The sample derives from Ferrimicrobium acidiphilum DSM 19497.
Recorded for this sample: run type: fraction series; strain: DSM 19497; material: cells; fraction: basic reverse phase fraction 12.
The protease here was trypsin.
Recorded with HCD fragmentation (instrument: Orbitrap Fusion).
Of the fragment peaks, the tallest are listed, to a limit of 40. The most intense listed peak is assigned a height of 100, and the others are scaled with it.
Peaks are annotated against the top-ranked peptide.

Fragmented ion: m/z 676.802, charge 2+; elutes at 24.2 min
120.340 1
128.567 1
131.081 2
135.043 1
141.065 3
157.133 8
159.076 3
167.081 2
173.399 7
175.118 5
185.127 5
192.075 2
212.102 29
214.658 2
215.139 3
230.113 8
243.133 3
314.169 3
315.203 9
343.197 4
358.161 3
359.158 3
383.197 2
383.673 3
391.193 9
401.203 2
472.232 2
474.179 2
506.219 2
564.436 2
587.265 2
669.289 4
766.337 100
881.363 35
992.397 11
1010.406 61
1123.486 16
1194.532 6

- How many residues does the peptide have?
  Peptide length = 12 residues.

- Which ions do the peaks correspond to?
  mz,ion
175.12,y1
391.19,y3
506.22,y4
669.29,y5
766.34,y6
383.67,y6 2+
881.36,y7
1010.41,y8
1123.49,y9
1194.53,y10
159.08,b2
230.11,b3
343.20,b4
587.27,b6
992.40,y8-H2O
141.07,b2-H2O
212.10,b3-H2O
131.08,a2
315.20,a4
157.13,int. AI-CO
185.13,int. AI
215.14,int. IE-CO
243.13,int. IE
314.17,int. AIE
358.16,int. IED
401.20,int. SAIE

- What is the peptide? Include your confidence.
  {"ASAIEDPYDTDR": "99%"}